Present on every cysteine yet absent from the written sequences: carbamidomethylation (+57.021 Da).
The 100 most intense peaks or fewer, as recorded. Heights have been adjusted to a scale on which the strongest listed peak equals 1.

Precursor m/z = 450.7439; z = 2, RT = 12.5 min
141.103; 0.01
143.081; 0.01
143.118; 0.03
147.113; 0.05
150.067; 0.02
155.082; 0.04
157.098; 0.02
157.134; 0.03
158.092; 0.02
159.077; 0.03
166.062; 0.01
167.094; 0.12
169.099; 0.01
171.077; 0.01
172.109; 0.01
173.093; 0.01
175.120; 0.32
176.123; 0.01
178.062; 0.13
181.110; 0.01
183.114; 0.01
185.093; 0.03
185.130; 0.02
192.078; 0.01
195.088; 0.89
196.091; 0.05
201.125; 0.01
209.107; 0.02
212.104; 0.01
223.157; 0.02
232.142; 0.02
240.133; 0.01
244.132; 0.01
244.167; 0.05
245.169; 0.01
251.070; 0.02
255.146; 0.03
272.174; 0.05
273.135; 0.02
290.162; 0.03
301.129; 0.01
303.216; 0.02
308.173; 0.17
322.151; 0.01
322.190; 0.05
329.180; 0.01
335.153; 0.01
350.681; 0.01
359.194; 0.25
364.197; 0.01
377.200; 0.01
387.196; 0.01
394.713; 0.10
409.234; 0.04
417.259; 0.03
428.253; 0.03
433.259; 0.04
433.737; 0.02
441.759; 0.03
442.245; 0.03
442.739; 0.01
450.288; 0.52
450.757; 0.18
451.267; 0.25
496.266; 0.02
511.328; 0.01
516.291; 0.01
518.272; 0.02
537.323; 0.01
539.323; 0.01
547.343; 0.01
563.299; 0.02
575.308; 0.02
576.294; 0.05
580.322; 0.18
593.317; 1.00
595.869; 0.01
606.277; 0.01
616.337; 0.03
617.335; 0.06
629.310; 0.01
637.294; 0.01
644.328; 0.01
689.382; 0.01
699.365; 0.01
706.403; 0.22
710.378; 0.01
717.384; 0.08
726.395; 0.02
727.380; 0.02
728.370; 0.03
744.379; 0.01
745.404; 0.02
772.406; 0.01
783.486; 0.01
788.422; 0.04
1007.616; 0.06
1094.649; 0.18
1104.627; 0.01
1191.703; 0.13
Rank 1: GHIPSHPR
Probability correct: 99%
Modified residues: none
Chemical formula: C39H61N15O10
Theoretical neutral mass: 899.4726 Da
Share of listed intensity explained: 48%
Bond coverage: 6 of 7
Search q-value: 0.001
Protein match: Basement membrane-specific heparan sulfate proteoglycan core protein (HSPG2, P98160)
Protein positions: 445-452
Taxon: Homo sapiens
Neutral mass: 899.473 Da
Peptide ends: one end was not made by the enzyme
Identified fragments:
* 593.317 = y5
* 195.088 = b2
* 175.120 = y1
* 706.403 = y6
* 308.173 = b3
* 167.094 = a2
* 196.091 = b2 M+1
* 272.174 = y2
* 576.294 = y5-NH3
* 409.234 = y3
* 255.146 = y2-NH3
* 290.162 = b3-H2O
* 185.093 = int PS
* 496.266 = y4
* 158.092 = y1-NH3
* 157.098 = int PS-CO
* 575.308 = y5-H2O
* 322.151 = int PSH
* 176.123 = y1 M+1
* 689.382 = y6-NH3

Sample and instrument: The biological source of the sample is Homo sapiens. Sample details: material: laser-microdissected glomeruli (FFPE kidney biopsy); clinical group: dense deposit disease. Proteolysis was carried out with trypsin.